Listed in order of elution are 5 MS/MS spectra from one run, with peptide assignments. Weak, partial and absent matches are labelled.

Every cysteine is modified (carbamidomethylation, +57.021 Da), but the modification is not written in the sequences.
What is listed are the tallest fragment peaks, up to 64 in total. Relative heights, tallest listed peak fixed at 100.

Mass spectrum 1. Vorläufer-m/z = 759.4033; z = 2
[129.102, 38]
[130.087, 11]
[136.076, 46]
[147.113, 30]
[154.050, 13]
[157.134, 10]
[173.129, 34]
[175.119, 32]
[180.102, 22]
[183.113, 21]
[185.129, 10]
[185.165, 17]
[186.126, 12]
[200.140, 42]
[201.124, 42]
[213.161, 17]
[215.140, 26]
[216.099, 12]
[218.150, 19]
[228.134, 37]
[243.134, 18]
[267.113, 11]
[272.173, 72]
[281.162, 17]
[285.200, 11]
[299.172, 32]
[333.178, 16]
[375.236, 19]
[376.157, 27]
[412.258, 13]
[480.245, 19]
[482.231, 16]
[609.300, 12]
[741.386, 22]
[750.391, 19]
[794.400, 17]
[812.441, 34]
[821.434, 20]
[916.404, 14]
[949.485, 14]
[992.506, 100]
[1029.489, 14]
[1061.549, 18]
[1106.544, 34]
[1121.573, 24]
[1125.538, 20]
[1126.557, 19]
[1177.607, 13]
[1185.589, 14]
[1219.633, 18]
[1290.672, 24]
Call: QVALNPTNTVFDAK
How sure: firm
Matched intensity: 46%
Peak identities:
  129.10 y1-H2O
  130.09 y1-NH3
  147.11 y1
  157.13 internal-AL-CO
  185.13 internal-AL
  200.14 a2
  201.12 y2-NH3
  216.10 internal-TN
  218.15 y2
  228.13 b2
  281.16 b3-H2O
  299.17 b3
  333.18 y3
  412.26 b4
  480.25 y4
  750.39 precursor-H2O²⁺
  794.40 y7
  992.51 y9
  1106.54 y10
  1219.63 y11
  1290.67 y12

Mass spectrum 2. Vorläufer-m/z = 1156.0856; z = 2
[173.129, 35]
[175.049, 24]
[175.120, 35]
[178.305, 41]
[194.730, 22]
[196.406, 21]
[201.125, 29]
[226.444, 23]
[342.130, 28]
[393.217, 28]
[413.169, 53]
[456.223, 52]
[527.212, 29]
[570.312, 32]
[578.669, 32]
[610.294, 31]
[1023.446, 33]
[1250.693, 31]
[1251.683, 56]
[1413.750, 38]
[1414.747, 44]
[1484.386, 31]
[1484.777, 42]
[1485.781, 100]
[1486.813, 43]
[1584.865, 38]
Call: SINPDEAVAYGAAVQ(deam)AAILHGDK
How sure: fair
Peak identities:
  173.13 a2
  201.13 b2
  342.13 internal-PDE
  413.17 internal-PDEA
  456.22 y4
  1251.68 y13
  1414.75 y14
  1485.78 y15
  1584.87 y16

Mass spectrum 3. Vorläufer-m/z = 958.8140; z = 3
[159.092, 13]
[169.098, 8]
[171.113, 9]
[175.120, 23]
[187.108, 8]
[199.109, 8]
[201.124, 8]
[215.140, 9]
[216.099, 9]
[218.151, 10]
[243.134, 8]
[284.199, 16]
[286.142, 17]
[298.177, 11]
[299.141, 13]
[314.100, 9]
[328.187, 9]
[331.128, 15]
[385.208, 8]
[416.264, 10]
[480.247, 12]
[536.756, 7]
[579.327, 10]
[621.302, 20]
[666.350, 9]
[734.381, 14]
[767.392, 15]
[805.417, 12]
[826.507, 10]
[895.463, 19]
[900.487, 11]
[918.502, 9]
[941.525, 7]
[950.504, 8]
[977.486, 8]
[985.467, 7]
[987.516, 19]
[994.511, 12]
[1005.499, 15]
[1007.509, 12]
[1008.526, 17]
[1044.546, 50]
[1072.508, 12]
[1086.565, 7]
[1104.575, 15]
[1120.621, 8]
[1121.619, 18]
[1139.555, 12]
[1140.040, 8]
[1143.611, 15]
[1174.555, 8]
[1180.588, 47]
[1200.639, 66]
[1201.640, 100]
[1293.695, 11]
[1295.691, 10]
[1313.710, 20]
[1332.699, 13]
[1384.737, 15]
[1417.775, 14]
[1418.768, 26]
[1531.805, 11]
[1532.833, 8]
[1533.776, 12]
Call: GVLGYTEDAVVSQDFIGEVQTSVFDAK
How sure: good
Matched intensity: 20%
Peak identities:
  201.12 y2-NH3
  218.15 y2
  480.25 y4
  579.33 y5
  666.35 y6
  767.39 y7
  895.46 y8
  977.49 y9-NH3
  994.51 y9
  1005.50 b10
  1086.57 b11-H2O
  1104.58 b11
  1180.59 y11
  1293.70 y12

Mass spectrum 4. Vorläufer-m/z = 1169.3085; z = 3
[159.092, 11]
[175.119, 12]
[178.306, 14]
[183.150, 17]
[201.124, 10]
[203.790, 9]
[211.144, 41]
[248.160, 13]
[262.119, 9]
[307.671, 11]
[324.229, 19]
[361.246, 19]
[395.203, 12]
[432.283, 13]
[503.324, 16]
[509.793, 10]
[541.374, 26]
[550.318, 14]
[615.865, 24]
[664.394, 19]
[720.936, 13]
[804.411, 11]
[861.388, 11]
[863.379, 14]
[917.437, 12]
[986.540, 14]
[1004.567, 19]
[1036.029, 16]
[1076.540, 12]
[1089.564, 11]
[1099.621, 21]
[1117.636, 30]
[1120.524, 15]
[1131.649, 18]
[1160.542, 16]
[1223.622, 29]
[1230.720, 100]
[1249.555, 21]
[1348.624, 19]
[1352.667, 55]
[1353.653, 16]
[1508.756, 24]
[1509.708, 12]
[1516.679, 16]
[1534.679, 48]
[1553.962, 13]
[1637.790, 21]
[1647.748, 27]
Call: VPVIGGHSGVTILPLLSQVEGVEFSDEEIAALTK as its M+1 isotope
How sure: good
Matched intensity: 60%
Peak identities:
  183.15 internal-LP-CO
  201.12 internal-VT
  211.14 internal-LP
  248.16 y2
  324.23 internal-ILP
  361.25 y3
  432.28 y4
  503.32 y5
  550.32 b12-H2O²⁺
  615.87 b13²⁺
  664.39 b14²⁺
  720.94 b15²⁺
  986.54 b11-H2O
  1004.57 b11
  1076.54 y10
  1089.56 y20²⁺
  1099.62 b12-H2O
  1117.64 b12
  1223.62 y11
  1230.72 b13
  1352.67 y12
  1508.76 y14
  1553.96 b16
  1637.79 y15

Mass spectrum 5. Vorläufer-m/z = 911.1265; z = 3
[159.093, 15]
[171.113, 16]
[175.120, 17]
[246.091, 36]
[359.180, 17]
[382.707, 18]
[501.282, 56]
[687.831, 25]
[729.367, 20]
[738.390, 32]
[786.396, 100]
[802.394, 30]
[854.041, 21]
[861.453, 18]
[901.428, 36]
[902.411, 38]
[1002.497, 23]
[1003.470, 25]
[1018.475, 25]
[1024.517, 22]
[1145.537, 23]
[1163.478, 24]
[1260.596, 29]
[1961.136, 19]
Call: NMITGAAQM(ox)DGGILVVAATDGPMPQTR
How sure: good
Other possibilities: NMITGAAQMDGGILVVAATDGPM(ox)PQTR (speculative)
Matched intensity: 47%
Peak identities (first sequence):
  171.11 internal-GI
  175.12 y1
  246.09 b2
  359.18 b3
  501.28 y4
  729.37 y6
  786.40 y7
  901.43 y8
  1163.48 b12

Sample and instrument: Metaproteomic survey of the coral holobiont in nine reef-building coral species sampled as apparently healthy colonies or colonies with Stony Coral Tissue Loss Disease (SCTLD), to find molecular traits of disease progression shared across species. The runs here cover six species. Coral skeleton with tissue was lysed in 5% SDS by brushing and tip sonication, then reduced (DTT), alkylated (CAA) and trypsin-digested on micro S-traps; label-free bottom-up LC-MS/MS on an Orbitrap Fusion Lumos. Recorded for this sample: organism: Diploria labyrinthiformis; material: coral nubbin (tissue with skeleton). Peptides were generated by digestion with trypsin. Measured on Orbitrap Fusion Lumos.